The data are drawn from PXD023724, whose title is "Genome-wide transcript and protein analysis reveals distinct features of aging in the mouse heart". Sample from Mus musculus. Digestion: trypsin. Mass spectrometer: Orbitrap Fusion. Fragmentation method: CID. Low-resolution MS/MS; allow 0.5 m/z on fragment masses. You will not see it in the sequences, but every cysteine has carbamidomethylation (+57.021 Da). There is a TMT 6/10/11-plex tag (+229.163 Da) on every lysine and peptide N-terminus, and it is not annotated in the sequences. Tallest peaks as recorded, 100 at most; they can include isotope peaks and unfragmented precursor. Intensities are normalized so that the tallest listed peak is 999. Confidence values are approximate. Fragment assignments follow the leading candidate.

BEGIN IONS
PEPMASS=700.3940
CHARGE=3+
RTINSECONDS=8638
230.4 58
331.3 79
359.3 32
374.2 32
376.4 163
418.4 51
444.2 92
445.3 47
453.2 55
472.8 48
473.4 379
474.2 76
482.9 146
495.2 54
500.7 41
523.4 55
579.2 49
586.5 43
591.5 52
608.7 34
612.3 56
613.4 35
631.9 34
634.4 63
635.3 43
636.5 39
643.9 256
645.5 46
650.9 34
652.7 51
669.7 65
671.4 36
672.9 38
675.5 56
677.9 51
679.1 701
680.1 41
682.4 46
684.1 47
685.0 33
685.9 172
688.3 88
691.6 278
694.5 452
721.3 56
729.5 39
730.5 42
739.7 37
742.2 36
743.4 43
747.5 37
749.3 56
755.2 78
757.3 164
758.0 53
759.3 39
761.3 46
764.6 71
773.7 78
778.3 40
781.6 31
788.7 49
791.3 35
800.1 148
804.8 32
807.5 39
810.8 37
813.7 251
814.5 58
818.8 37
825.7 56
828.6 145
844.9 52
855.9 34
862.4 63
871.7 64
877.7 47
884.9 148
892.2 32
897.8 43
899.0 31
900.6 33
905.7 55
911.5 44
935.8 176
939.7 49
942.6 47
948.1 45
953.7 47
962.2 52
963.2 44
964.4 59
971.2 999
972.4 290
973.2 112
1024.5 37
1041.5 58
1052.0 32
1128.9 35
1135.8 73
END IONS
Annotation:
331.3  b1
376.4  y1
473.4  y2
482.9  y6^2
586.5  y3
591.5  b3
643.9  b9^2
691.6  b10-18^2
694.5  p-18^3
747.5  b5-18
757.3  b11^2
813.7  y5
828.6  y12^2
884.9  y13^2
1135.8  b8
Assignment: TLFSSQIEELNLPK with a sodium ion in place of a proton (+21.982 Da) (unlocalised) [90%]
Source protein: Serine (or cysteine) peptidase inhibitor, clade A, member 3K (Serpina3k, A0A0R4J0I1)
Protein's organism: Mus musculus
Measured neutral mass: 2098.160 Da